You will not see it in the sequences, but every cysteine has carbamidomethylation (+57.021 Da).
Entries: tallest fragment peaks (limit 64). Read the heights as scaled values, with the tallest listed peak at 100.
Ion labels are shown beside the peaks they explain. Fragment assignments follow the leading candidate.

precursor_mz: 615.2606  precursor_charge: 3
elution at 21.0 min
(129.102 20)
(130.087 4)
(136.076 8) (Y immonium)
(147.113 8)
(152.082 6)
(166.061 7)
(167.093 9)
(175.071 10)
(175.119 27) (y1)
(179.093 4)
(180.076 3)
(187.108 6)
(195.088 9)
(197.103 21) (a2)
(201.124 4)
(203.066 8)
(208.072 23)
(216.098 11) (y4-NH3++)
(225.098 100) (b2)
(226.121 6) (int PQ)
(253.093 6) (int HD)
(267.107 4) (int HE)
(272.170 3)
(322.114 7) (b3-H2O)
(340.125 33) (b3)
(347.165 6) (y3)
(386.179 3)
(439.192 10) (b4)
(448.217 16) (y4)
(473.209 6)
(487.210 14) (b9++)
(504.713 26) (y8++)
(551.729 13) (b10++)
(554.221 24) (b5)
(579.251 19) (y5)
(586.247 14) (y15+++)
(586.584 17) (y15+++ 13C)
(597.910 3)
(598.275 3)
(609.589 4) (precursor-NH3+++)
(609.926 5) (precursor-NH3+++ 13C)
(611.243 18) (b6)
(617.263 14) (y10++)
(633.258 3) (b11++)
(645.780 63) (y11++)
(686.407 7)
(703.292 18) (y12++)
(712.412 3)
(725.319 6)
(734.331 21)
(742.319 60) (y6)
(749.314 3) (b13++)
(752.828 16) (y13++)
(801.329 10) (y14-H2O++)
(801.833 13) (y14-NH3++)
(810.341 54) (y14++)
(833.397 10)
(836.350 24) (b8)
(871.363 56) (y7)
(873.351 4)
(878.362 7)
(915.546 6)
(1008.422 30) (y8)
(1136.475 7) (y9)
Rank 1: SHDVDGPQHEYMTGDR - almost certain, 99%
Chemical formula: C75H110N24O29S
Monoisotopic mass: 1842.7591 Da
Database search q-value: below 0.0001
From protein: Uncharacterized protein (A0A7M7TCF4)
Precursor neutral mass: 1842.760 Da
Residues the ladder does not order: G14-D15

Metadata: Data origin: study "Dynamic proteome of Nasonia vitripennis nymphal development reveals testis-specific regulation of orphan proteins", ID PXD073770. Organism: Nasonia vitripennis. Proteins were proteolysed with trypsin. The peptides were measured on Q Exactive HF.